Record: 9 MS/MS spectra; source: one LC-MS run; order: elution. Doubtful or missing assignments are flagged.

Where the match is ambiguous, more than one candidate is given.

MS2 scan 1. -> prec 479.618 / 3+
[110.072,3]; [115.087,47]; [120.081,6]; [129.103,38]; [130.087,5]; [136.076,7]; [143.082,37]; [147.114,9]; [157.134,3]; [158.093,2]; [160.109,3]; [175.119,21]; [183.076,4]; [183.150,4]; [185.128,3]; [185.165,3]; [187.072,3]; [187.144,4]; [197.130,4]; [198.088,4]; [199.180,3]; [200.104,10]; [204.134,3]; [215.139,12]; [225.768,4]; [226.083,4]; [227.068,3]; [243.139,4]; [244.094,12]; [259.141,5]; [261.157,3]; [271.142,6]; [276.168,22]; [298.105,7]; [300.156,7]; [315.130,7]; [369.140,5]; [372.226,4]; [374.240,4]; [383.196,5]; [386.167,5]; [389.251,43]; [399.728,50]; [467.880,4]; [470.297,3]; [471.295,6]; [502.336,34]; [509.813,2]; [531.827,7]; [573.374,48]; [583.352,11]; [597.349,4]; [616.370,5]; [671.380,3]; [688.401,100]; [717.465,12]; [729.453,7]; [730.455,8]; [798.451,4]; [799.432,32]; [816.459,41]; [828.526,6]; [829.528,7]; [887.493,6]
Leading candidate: unidentified
Some peaks fit a peptide that may have been co-isolated: AAQDALLTR [z=2] - 143.082 is b2 | 175.119 is y1 | 271.142 is b3 | 276.168 is y2 | 386.167 is b4 | 389.251 is y3 | 502.336 is y4 | 573.374 is y5 | 688.401 is y6 | 816.459 is y7 | 887.493 is y8

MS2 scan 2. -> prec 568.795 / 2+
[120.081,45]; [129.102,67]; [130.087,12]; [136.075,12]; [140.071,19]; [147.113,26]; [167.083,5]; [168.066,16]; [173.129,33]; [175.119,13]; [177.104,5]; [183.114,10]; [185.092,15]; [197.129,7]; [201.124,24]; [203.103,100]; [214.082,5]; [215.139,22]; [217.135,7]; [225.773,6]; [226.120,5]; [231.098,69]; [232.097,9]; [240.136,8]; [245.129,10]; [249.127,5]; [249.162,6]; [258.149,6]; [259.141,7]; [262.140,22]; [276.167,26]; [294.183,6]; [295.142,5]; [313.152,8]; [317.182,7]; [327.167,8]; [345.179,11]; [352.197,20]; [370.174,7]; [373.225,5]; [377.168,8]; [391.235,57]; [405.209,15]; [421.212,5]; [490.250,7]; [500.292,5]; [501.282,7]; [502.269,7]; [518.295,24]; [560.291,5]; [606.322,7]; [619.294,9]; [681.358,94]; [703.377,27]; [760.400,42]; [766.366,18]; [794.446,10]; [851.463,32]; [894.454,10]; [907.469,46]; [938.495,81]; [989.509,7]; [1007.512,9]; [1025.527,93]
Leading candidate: no reliable match

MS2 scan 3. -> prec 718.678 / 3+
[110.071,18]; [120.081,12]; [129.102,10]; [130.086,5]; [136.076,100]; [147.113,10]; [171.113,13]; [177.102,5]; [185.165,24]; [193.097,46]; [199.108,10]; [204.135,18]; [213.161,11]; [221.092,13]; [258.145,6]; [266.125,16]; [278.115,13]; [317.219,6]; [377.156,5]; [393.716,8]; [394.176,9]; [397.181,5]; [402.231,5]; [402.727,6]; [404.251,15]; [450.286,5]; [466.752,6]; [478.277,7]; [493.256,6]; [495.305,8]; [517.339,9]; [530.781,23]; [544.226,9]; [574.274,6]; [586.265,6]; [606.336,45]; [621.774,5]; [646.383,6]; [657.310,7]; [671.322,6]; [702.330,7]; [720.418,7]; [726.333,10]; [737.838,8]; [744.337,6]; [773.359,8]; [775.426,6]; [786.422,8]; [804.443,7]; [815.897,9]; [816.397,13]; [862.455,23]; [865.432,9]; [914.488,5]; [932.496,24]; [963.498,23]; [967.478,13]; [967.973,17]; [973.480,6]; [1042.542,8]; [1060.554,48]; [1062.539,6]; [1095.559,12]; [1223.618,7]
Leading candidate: GYGFVQYERDEAAHAAIEK
Certainty: 90%
Fragment assignments: 110.071 is immonium H | 120.081 is immonium F | 129.102 is y1-H2O | 130.086 is y1-NH3 | 136.076 is immonium Y | 147.113 is y1 | 193.097 is a2 | 221.092 is b2 | 258.145 is y2-H2O | 278.115 is b3 | 815.897 is y14²⁺ | 816.397 is y14²⁺ iso1 | 865.432 is y15²⁺ | 967.478 is y17²⁺ | 967.973 is y17²⁺ iso1
Probable co-eluting peptide: LVQHQPTQYPTSEELSIGK [z=3] - 204.135 is y2 | 213.161 is b2 | 317.219 is y3 | 404.251 is y4 | 478.277 is b4 | 517.339 is y5 | 606.336 is b5 | 646.383 is y6 | 775.426 is y7 | 804.443 is b7 | 862.455 is y8 | 932.496 is b8 | 963.498 is y9 | 1060.554 is y10 | 1095.559 is b9 | 1223.618 is y11

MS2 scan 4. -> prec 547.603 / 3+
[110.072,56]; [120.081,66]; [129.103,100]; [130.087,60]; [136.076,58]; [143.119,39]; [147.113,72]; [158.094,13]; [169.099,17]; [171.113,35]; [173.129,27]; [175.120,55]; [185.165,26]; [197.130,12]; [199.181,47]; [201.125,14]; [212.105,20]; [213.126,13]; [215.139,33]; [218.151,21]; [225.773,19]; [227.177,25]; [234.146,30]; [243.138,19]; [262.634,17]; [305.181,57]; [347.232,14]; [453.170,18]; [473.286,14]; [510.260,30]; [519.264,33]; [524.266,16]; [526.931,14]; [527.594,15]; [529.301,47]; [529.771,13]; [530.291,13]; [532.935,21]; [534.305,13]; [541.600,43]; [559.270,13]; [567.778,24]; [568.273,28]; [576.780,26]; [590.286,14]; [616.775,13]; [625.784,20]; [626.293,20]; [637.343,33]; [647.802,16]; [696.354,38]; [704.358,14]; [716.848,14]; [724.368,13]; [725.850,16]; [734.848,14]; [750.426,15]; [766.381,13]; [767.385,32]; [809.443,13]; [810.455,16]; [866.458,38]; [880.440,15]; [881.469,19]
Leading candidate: not identified

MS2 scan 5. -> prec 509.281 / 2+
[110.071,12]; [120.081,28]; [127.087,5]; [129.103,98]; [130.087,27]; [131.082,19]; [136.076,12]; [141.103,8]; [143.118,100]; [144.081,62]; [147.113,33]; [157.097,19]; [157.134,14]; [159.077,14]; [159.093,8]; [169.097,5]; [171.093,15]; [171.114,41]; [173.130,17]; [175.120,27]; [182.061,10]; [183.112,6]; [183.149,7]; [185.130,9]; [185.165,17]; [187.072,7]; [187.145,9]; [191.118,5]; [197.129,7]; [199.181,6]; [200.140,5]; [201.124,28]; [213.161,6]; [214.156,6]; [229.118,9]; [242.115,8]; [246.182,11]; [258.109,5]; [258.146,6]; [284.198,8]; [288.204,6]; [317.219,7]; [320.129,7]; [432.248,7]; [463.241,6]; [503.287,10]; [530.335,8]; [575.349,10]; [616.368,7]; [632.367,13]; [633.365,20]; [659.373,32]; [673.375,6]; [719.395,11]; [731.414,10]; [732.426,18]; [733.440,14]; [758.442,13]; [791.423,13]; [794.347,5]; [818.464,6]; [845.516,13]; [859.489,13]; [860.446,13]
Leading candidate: SATVEELLR
Certainty: 90%
Fragment assignments: 131.082 is a2 | 159.077 is b2 | 175.120 is y1 | 242.115 is b3-H2O | 288.204 is y2 | 530.335 is y4 | 659.373 is y5 | 758.442 is y6 | 859.489 is y7

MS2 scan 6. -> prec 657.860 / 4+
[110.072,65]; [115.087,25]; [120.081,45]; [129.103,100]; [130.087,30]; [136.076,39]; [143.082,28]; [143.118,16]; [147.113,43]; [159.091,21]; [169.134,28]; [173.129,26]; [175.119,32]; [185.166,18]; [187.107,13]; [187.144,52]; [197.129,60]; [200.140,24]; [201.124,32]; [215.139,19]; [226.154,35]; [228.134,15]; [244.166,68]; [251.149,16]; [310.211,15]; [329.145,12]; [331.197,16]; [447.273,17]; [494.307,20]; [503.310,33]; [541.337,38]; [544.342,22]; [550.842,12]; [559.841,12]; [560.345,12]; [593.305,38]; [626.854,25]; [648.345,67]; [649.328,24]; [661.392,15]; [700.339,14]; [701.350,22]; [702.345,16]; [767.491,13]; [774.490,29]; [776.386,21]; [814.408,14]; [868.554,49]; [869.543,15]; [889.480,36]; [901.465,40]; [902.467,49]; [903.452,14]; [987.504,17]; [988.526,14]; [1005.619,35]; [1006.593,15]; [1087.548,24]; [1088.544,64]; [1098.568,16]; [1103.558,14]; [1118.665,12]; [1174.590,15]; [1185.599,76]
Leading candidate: unknown

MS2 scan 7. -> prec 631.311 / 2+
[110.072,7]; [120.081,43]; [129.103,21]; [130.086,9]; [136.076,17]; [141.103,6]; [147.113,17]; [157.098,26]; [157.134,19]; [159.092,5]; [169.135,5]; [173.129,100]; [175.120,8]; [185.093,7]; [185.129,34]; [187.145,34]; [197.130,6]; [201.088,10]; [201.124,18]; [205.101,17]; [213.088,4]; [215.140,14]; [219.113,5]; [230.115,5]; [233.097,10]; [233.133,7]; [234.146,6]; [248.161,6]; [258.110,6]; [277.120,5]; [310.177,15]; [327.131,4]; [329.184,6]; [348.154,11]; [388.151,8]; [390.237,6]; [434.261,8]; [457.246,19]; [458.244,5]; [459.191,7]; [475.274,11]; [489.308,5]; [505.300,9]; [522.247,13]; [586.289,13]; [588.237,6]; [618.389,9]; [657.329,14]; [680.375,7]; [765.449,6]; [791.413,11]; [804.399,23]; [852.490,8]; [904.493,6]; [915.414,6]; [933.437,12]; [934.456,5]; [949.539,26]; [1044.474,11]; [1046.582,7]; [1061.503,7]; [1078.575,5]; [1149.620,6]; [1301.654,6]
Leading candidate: SLQEFAEFYK
Certainty: 99%
Fragment assignments: 120.081 is immonium F | 129.103 is y1-H2O | 130.086 is y1-NH3 | 136.076 is immonium Y | 147.113 is y1 | 173.129 is a2 | 201.088 is int(AE) | 201.124 is b2 | 219.113 is int(FA) | 230.115 is int(QE-CO) | 258.110 is int(QE) | 277.120 is int(EF) | 310.177 is y2 | 329.184 is b3 | 348.154 is int(EFA) | 457.246 is y3 | 522.247 is y8-H2O²⁺ | 586.289 is y4 | 657.329 is y5 | 804.399 is y6 | 933.437 is y7 | 1044.474 is y8-NH3 | 1061.503 is y8
Probable co-eluting peptide: IAEPSFLASVTK [z=2] - 185.129 is b2 | 248.161 is y2 | 434.261 is y4 | 505.300 is y5 | 618.389 is y6 | 765.449 is y7 | 852.490 is y8 | 949.539 is y9 | 1078.575 is y10 | 1149.620 is y11

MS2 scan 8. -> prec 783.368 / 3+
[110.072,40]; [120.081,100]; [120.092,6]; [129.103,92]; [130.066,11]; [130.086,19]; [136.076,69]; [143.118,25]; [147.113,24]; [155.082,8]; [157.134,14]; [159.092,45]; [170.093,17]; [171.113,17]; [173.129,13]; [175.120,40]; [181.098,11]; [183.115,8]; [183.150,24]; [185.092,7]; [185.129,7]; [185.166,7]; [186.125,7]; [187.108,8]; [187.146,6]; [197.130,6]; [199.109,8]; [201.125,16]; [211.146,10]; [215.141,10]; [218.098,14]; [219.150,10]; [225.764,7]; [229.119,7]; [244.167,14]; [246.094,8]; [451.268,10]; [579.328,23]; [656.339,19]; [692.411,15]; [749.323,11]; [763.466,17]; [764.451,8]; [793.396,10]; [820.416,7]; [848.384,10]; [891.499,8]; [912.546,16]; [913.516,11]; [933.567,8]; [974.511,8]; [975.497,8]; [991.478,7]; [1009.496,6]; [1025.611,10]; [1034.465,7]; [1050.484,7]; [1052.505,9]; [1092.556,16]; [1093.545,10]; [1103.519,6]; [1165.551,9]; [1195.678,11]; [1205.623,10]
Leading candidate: NMYGAWEQYLGLEHPDTAPR
Certainty: 55%
Fragment assignments: 110.072 is immonium H | 136.076 is immonium Y | 159.092 is immonium W | 175.120 is y1 | 218.098 is a2 | 246.094 is b2 | 656.339 is y6 | 793.396 is y7 | 1092.556 is y10 | 1205.623 is y11

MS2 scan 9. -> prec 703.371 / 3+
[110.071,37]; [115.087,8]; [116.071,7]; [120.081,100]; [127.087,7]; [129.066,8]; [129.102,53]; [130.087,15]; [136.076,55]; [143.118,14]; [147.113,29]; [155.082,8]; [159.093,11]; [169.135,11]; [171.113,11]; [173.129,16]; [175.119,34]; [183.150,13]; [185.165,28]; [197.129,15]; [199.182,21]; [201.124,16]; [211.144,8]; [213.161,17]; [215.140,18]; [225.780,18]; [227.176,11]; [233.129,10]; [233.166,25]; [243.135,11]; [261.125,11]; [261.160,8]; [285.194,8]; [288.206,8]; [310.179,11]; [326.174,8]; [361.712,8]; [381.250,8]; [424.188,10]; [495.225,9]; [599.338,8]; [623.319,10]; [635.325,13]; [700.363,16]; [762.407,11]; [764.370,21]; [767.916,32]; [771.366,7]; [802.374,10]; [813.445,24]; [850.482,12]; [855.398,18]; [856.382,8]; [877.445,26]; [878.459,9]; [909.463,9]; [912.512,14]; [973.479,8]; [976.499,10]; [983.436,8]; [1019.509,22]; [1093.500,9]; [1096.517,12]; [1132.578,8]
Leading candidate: KLEDLYEQIVLEM(+15.99)AELR
Certainty: 95%
Fragment assignments: 136.076 is immonium Y | 175.119 is y1 | 288.206 is y2 | 599.338 is b5 | 635.325 is y5 | 700.363 is y6-CH4SO | 762.407 is b6 | 764.370 is y6 | 813.445 is y7-CH4SO | 877.445 is y7 | 912.512 is y8-CH4SO | 976.499 is y8 | 1019.509 is b8 | 1132.578 is b9

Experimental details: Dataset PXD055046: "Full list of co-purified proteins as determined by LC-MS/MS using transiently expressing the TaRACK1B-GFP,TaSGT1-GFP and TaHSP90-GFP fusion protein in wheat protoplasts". Derived from Triticum aestivum. GFP-tagged wheat proteins TaRACK1B, TaSGT1 and TaHSP90 were transiently expressed in wheat protoplasts and immunoprecipitated to identify their co-purifying interacting proteins by LC-MS/MS. Each run holds the pull-down of one bait protein. Conditions of this sample: material: protoplasts; genotype: transient expression of TaSGT1-GFP; treatment: bait TaSGT1-GFP; time: 16 h after transfection; extract: immunoprecipitation eluate. Peptides were produced with trypsin as the protease. Ion dissociation was performed by HCD.